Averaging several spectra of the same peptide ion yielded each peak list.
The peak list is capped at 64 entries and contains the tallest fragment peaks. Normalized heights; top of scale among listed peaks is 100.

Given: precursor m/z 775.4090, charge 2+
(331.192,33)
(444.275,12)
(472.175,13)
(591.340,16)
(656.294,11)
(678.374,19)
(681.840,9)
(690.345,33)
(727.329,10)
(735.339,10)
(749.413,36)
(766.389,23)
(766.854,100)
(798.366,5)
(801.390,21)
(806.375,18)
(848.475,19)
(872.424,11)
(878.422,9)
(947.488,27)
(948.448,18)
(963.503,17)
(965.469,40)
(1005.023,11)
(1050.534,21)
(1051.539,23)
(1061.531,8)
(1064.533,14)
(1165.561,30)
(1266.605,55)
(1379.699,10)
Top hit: VAITDSDVASFLPSK
ID confidence: 99%
Lower-ranked matches: none in contention
Modifications: none | Molecular formula: C69H112N16O24 | Residues whose order the peaks leave open: V1-A2, P13-K15
Explained peaks:
331.192  y3
444.275  y4
591.340  y5
678.374  y6
681.840  y13-NH3++
690.345  y13++
749.413  y7
766.389  prec-H2O++
801.390  b8
848.475  y8
872.424  b9
963.503  y9
1050.534  y10
1051.539  y10 M+1
1165.561  y11
1266.605  y12
1379.699  y13

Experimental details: The sample comes from Zea mays. Fragmentation used: CID.